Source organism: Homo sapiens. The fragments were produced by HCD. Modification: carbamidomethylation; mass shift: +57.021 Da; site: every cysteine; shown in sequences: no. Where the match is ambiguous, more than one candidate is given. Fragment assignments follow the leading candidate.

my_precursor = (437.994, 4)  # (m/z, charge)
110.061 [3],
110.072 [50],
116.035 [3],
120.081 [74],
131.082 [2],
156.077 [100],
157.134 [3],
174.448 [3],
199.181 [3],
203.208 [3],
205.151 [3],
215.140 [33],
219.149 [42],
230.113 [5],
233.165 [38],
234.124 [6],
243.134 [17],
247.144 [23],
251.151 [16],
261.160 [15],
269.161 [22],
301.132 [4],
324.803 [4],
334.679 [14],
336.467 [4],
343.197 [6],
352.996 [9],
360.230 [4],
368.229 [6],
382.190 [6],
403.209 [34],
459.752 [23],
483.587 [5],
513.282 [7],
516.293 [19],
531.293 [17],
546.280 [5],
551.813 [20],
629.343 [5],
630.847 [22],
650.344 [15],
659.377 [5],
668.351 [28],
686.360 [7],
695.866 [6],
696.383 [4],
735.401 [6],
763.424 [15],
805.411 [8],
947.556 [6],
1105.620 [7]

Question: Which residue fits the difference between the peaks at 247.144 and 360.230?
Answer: A difference of 113.086 is observed; it matches leucine or isoleucine (L/I), residue mass 113.084.

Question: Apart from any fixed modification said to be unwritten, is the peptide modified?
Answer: No, there is none to report.

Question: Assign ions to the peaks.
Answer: [(156.077, "y_1"), (269.161, "y_2"), (368.229, "y_3"), (531.293, "y_4"), (668.351, "y_5"), (334.679, "y_5^2+"), (805.411, "y_6"), (403.209, "y_6^2+"), (459.752, "y_7^2+"), (516.293, "y_8^2+"), (551.813, "y_9^2+"), (630.847, "y_11^2+"), (247.144, "b_2"), (360.230, "b_3"), (251.151, "y_2-H2O"), (513.282, "y_4-H2O"), (686.360, "y_12-H2O^2+"), (219.149, "a_2"), (215.140, "int LE-CO"), (230.113, "int SAA"), (233.165, "int FL-CO"), (243.134, "int LE"), (261.160, "int FL"), (301.132, "int HY"), (343.197, "int SAAL"), (110.072, "immonium H"), (120.081, "immonium F")]

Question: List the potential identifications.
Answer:
1) VFLESAALIHHYVIH | near certain